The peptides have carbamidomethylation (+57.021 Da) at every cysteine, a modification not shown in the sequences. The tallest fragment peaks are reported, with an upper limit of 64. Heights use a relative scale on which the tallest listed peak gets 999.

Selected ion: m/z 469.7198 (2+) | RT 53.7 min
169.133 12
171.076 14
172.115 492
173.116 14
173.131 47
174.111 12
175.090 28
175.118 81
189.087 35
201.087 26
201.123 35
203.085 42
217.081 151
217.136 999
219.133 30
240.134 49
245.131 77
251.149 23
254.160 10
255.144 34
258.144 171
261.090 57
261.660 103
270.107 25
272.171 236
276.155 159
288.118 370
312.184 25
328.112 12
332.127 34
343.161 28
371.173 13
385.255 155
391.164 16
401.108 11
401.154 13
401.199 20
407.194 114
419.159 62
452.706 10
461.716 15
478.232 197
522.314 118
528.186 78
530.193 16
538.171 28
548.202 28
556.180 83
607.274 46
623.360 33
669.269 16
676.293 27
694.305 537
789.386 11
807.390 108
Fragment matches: none
Rank 1: no reliable match
Neutral mass: 937.425 Da

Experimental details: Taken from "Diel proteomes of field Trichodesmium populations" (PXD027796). The sample: organism: Trichodesmium; material: colonies of mixed morphology; setting: open ocean surface, subtropical Atlantic; extract: SDS protein extract, tryptic digest. Proteolysis was carried out with trypsin. Acquisition was done on Q Exactive HF.